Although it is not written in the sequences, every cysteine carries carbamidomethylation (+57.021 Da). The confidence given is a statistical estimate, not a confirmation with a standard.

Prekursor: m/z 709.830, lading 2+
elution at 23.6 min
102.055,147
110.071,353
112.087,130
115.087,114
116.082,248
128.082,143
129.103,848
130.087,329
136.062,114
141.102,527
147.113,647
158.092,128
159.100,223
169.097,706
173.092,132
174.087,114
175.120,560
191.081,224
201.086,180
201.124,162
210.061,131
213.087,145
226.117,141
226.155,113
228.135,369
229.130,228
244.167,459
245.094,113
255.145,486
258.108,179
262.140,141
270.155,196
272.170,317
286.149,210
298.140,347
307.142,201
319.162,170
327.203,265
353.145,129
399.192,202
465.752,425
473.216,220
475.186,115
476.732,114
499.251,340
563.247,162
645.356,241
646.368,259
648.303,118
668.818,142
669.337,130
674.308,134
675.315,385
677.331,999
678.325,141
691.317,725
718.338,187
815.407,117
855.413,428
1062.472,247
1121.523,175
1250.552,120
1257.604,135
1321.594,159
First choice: PAETSTNPM[+15.9949]ETPK
Posterior probability: 90%
Could also be: PAETSTNP[+15.9949]METPK (confidence 10%)
Too few site-determining ions to place the modification firmly.
Modifications: oxidation on M9; Calculated monoisotopic mass: 1417.6395 Da; Explained intensity: 33%; Bonds covered: 7 of 12; Neutral mass: 1417.645 Da
Matched peaks under the best match: y(1) 147.113 | y(2) 244.167 | y(6) 718.338 | y(10) 1121.523 | y(11) 1250.552 | y(12) 1321.594 | b(2) 169.097 | b(3) 298.140 | b(4) 399.192 | y(1)-18 129.103 | y(1)-17 130.087 | y(2)-18 226.155 | y(3)-18 327.203 | y(12)-64 1257.604 | a(2) 141.102 | int. PM[+15.9949]ET 475.186 | immonium E 102.055

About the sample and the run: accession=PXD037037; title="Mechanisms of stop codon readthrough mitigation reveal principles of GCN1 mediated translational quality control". The study covers Caenorhabditis elegans and Homo sapiens. The sample was digested using trypsin. Fragmentation: HCD; instrument: Q Exactive HF.